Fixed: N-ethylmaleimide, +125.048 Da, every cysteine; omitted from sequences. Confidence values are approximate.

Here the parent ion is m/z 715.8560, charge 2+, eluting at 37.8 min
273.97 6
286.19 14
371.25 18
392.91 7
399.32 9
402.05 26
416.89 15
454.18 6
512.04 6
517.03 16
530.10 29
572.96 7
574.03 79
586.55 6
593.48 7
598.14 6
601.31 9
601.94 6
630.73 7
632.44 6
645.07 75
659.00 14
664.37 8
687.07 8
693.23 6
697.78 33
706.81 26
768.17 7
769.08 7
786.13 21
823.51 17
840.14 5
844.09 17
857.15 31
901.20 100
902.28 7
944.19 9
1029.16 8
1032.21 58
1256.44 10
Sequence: IGDIMGQAAGDQVR
How sure: very strong, 99%
Close rivals: n/a
Formula: C58H99N19O21S
Precursor error: -0.6 ppm
Intensity explained: 76%
Residues whose order the peaks leave open: Q7-A8
Explained peaks: {"y9+": 901.20, "y5+": 574.03, "y6+": 645.07, "y10+": 1032.21, "b9+": 857.15, "b5+": 530.10, "parent-H2O++": 706.81, "y3+": 402.05, "b8+": 786.13, "y8+": 844.09, "y4+": 517.03, "y13++": 659.00, "b13+": 1256.44, "b11+": 1029.16, "a7+": 687.07, "y11++": 572.96, "y9+ iso1": 902.28, "b8-NH3+": 769.08, "b8-H2O+": 768.17, "y12++": 630.73, "b5-H2O+": 512.04, "y2+": 273.97, "b9-NH3+": 840.14}

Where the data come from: For digestion, trypsin was used. The mass spectrometer used was Orbitrap Fusion Lumos, with CID as the fragmentation method. MS2 resolution: low (0.5 m/z tolerance).